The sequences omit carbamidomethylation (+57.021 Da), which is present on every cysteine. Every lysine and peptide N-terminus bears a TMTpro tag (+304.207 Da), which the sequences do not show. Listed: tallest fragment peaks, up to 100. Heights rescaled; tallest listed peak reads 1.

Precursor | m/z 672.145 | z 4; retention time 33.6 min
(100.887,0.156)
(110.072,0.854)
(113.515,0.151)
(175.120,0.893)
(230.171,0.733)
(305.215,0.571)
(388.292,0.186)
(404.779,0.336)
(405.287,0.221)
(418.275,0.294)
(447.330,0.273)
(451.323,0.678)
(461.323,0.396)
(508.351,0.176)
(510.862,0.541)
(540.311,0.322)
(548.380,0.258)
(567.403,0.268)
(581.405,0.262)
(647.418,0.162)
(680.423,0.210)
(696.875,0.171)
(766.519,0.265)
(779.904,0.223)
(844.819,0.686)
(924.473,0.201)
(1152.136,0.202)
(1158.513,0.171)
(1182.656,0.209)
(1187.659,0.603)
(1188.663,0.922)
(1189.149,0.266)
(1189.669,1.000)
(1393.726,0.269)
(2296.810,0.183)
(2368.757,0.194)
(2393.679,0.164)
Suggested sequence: KAIVICPTDEDLKDR, very high, 99%
Chemical formula: C99[13C]21H204N24[15N]6O35S | Theoretical neutral mass: 2684.5353 Da | Matched intensity: 29% | Cleavages seen: 8 of 14 | Species: Mus musculus | Stretches of unproven order: K1-A2, P7-D9, E10-D11, L12-D14
Assigned peaks: 175.120 -> y1; 305.215 -> whole tag; 404.779 -> b2++; 418.275 -> y4++; 461.323 -> b3++; 510.862 -> b4++; 540.311 -> y6++; 567.403 -> b5++; 647.418 -> b6++; 696.875 -> y9++

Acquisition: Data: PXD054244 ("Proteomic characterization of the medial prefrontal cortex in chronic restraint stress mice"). Sample: Mus musculus. Experimental condition: material: medial prefrontal cortex. For digestion, trypsin was used. Tandem mass spectra were obtained on Orbitrap Fusion Lumos.